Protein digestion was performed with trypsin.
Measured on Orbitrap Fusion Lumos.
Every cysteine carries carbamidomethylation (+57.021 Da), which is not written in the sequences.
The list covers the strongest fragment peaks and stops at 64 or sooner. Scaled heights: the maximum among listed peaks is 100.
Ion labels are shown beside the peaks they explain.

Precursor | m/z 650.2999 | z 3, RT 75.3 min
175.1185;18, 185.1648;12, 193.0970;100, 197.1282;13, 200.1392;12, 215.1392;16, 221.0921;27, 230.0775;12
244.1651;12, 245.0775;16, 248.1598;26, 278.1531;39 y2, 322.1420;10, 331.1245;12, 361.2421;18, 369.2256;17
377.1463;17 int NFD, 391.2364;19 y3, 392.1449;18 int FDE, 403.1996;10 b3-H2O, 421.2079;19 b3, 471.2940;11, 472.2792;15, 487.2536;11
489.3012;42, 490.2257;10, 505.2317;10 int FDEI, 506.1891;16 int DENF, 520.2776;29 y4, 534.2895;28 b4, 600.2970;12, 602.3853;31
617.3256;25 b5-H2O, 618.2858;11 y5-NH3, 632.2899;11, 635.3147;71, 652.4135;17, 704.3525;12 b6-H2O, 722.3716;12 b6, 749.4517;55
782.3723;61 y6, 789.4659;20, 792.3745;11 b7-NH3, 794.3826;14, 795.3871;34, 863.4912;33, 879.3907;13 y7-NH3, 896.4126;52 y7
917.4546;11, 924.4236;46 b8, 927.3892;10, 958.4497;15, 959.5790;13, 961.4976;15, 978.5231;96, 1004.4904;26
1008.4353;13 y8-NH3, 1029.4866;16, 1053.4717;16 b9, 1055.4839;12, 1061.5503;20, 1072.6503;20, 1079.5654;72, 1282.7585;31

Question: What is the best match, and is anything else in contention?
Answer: KYELTSSDENFDEIMK
Reliability: very strong

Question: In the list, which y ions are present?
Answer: y2, y3, y4, y6 and y7.

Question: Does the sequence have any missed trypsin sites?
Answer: The number of missed sites is 1: after K1.

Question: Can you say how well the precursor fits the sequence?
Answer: Calculated m/z: 650.2997; error: +0.4 ppm.

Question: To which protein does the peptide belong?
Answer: Fatty acid-binding protein, muscle (g.19234, A0A1B6FBH7, Cuerna arida), residues 41 to 56.